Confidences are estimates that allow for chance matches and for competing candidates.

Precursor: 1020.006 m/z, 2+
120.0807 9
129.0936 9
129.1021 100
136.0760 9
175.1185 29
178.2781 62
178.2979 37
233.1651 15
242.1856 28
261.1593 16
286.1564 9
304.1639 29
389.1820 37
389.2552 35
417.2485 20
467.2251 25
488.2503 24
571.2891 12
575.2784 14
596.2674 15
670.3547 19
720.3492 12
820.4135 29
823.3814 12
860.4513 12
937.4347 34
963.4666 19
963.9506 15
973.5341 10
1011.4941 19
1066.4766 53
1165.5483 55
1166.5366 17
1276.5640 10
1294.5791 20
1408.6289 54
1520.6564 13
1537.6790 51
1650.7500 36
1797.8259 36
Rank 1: IKFLENEVENNIEYER
Reliability: very high, 99%
Modifications: none | Elemental formula: C90H139N23O31 | Explained intensity: 58% | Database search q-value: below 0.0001 | Protein: Coiled-coil domain-containing protein 39 (Ccdc39, Q9D5Y1) | Organism: Mus musculus
Assigned peaks: y9 at 1165.5483; y11 at 1408.6289; y8 at 1066.4766; y12 at 1537.6790; y14 at 1797.8259; y13 at 1650.7500; b3 at 389.2552; y7 at 937.4347; y1 at 175.1185; y2 at 304.1639; b2 at 242.1856; y3 at 467.2251; y10 at 1294.5791; p-17^2 at 1011.4941; y15^2 at 963.4666; int(FL) at 261.1593; int(FL-28) at 233.1651; y4 at 596.2674; y12-17 at 1520.6564; b8 at 973.5341; y10-18 at 1276.5640; Imm-F at 120.0807; Imm-Y at 136.0760

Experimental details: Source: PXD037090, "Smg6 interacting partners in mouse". Material from Mus musculus was analysed. Adult mouse testis lysate in nondenaturing buffer; IP with anti-SMG6, anti-SMG7 or rabbit IgG on Dynabeads Protein G; washed; nanoLC (C18, 30 min gradient) Orbitrap MS with HCD data-dependent acquisition. Sample conditions: material: chromatoid body from testis; genotype: control (Smg6 floxed, Ngn3-Cre negative); extract: DDX4 immunoprecipitation (chromatoid body isolation). Cleaved with trypsin. MS instrument: LTQ Orbitrap Elite | fragmentation: HCD.